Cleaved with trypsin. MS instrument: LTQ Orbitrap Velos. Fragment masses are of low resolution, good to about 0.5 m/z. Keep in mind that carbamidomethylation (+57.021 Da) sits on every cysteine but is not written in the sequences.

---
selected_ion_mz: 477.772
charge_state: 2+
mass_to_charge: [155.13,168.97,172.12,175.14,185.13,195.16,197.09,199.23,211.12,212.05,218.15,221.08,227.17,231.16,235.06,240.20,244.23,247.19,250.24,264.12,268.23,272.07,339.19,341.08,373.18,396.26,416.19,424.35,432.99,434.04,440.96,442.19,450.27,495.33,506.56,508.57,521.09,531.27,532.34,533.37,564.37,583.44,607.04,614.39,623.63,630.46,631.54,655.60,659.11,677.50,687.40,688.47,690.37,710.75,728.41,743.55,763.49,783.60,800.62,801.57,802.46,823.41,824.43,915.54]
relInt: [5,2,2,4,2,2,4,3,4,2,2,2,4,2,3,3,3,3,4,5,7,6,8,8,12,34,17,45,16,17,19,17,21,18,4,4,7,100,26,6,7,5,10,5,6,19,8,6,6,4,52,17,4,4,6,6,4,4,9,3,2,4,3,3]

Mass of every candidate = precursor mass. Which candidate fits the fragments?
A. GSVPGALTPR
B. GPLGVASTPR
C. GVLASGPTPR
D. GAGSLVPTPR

Final answer: B, GPLGVASTPR. Looking at matched b and y ions, we get 6 for A, 11 for B, 6 for C and 3 for D.

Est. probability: 0.99
Labelled peaks:
- b2, 155.13
- y1, 175.14
- a3, 240.20
- b3-H2O, 250.24
- b3, 268.23
- y2, 272.07
- y3, 373.18
- b5, 424.35
- b6, 495.33
- y5, 531.27
- y5 M+1, 532.34
- b7-H2O, 564.37
- y6, 630.46
- y6 M+1, 631.54
- y7, 687.40
- y7 M+1, 688.47
- y8, 800.62
- y8 M+1, 801.57